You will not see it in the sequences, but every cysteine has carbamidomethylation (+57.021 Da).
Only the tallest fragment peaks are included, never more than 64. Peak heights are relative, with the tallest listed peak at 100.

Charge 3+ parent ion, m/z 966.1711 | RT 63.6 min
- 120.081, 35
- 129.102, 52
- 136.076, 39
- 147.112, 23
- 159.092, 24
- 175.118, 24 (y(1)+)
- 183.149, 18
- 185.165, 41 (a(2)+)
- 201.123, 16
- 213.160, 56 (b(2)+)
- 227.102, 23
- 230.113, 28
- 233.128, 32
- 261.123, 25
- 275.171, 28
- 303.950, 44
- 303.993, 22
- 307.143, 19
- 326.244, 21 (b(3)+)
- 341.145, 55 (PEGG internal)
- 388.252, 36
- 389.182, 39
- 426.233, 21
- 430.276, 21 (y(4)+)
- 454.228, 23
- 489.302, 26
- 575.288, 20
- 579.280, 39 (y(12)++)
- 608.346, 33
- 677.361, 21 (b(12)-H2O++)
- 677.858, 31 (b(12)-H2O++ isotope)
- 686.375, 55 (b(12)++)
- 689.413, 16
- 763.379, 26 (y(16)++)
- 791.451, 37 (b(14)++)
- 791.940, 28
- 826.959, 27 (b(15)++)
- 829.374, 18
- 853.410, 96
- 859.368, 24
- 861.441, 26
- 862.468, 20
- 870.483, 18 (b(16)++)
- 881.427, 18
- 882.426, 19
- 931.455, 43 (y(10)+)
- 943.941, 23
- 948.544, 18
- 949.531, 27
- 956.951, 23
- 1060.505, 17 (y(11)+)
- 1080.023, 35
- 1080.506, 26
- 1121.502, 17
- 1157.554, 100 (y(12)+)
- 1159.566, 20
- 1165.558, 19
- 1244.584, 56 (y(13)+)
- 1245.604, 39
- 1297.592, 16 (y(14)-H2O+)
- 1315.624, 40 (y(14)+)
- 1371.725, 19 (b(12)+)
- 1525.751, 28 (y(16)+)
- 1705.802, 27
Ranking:
- VLILEHMIGIHDPLASPEGGSGQDAALR (prob. 0.90)
PTMs: none | Elemental formula: C126H206N36O40S | Explained intensity: 40% | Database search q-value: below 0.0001 | From protein: Collagen alpha-1(XXVI) chain (COL26A1, Q96A83) | Protein positions: 378-405 | Taxon: Homo sapiens | Precursor neutral mass: 2895.491 Da | Stretches of unproven order: V1-L2, L4-D12, P13-L14, G19-D24, A25-L27

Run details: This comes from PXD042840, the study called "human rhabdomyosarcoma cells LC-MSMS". Species: Homo sapiens. Conditions of this sample: run type: blank. The digestion used trypsin. Mass spectrometer Q Exactive HF, fragmentation HCD.